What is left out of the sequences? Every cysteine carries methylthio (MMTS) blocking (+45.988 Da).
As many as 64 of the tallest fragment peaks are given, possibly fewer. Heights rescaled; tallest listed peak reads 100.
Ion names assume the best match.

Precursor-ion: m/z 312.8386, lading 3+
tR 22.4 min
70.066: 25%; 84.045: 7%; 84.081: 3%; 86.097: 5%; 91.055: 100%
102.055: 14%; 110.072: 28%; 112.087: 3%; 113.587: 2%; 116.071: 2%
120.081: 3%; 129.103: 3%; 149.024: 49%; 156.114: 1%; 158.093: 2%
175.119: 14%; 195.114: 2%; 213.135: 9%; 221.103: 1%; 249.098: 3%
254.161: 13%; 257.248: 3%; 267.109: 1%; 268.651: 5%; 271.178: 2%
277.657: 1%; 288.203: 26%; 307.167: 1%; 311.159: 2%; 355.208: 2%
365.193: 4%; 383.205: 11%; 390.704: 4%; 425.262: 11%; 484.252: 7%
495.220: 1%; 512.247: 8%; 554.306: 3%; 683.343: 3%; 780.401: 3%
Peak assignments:
mz,ion
175.119,y1
288.203,y2
425.262,y3
213.135,y3^2
554.306,y4
277.657,y4^2
683.343,y5
780.401,y6
390.704,y6^2
254.161,b2
383.205,b3
512.247,b4
158.093,y1-17
271.178,y2-17
268.651,y4-18^2
365.193,b3-18
495.220,b4-17
355.208,a3
484.252,a4
249.098,internal-EH-18
267.109,internal-EH
70.066,imm P
84.045,imm E-18
86.097,imm L/I
102.055,imm E
110.072,imm H
112.087,imm R-17
Best hit: RPEEHLR
Probability: 99%
PTMs: none
Share of listed intensity explained: 56%
Bonds covered: 6 of 6
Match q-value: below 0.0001
Protein: rRNA biogenesis protein RRP5 (RRP5, Q05022)
Position in protein: 646-652
Protein's organism: Saccharomyces cerevisiae
Neutral mass: 935.494 Da
Order not shown by the fragments: none

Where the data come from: Sample from Saccharomyces cerevisiae. The sample: material: whole cell lysate, affinity pulldown eluate; medium: YPD; time: mid-exponential phase. The digesting enzyme was trypsin. Mass spectrometer used: Q Exactive.